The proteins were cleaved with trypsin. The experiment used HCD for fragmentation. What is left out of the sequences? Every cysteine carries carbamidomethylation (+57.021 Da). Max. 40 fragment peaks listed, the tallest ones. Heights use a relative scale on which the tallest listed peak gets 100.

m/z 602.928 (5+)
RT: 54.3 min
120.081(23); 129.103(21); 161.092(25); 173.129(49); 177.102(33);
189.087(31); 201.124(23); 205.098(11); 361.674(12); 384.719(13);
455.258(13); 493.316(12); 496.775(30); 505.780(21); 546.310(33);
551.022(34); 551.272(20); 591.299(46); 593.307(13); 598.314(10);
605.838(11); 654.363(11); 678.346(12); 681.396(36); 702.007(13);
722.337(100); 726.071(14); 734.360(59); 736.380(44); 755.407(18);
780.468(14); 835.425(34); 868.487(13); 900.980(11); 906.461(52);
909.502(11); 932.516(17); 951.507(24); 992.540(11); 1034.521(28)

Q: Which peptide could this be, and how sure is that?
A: TSPKPAVVETVTTAKPQQIQALMDEVTK
Assignment confidence: confident, 99%
Other contenders: none close

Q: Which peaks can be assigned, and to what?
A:
- y5+, 591.299
- y6+ +M, 722.337
- y6++, 361.674
- y7+ +L, 835.425
- y8+ +A, 906.461
- y9+ +Q, 1034.521
- y16++, 900.980
- y17++ +T, 951.507
- b2+ +TS, 189.087
- b7+, 681.396
- b8+ +V, 780.468
- b9+ +E, 909.502
- b9++, 455.258
- b10++ +T, 505.780
- b12++ +VT, 605.838
- b17++, 868.487
- b18++ +Q, 932.516
- b21+++ +IQA, 726.071
- y1-H2O+, 129.103
- b10-H2O+, 992.540
- b10-H2O++, 496.775
- b11-H2O++, 546.310
- a2+, 161.092
- int(TV-CO), 173.129
- int(TV), 201.124
- int(PKPAV), 493.316